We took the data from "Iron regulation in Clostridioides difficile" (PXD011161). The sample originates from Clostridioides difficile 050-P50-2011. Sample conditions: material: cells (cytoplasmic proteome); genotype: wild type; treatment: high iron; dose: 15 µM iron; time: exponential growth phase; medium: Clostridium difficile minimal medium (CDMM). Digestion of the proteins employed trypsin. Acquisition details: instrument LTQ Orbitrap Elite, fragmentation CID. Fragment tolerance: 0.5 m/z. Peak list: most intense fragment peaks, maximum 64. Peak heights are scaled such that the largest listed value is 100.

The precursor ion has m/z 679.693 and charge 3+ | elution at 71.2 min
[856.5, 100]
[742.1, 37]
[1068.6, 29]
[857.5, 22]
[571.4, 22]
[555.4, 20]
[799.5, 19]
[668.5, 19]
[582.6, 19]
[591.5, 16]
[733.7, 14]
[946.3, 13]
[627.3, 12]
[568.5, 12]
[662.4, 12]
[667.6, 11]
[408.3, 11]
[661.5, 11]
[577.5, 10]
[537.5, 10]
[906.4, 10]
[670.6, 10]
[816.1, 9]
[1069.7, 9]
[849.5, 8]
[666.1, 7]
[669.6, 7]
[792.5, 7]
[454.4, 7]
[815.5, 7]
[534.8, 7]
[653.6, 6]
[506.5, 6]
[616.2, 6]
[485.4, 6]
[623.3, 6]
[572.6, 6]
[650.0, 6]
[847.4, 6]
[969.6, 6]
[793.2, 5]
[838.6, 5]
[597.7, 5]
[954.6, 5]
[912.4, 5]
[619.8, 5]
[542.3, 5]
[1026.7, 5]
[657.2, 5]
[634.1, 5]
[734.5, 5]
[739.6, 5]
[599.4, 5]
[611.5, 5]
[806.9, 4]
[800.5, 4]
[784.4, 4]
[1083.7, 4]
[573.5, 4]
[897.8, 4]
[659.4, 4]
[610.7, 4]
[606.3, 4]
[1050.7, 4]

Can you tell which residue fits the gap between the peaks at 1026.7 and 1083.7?
A difference of 57.0 is observed; it matches glycine (G), residue mass 57.0.

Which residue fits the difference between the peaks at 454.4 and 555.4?
The separation is 101.0, consistent with threonine (T) at residue mass 101.0.

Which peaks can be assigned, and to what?
y(3) +NFK	408.3
y(4) +Y	571.4
y(6) +DL	799.5
y(7) +G	856.5
y(8) +I	969.6
y(9) +G	1026.7
y(10) +G	1083.7
y(10)^2	542.3
y(12)^2 +SQ	650.0
y(14)^2 +PS	742.1
y(15)^2 +T	792.5
y(16)^2 +N	849.5
y(17)^2 +I	906.4
b(4)	454.4
b(5) +T	555.4
b(7) +PS	739.6
b(9) +SQ	954.6
b(11) +GG	1068.6
b(11)^2	534.8
b(12)^2 +I	591.5
b(16)^2	815.5
b(18)^2 +NF	946.3
b(5)-H2O	537.5
b(12)-H2O^2	582.6
b(14)-H2O^2	668.5
y(4) isotope	572.6
y(6) isotope	800.5
y(7) isotope	857.5
b(11) isotope	1069.7

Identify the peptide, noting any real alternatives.
ILINTPSSQGGIGDLYNFK
ID confidence: 0.99
Close rivals: none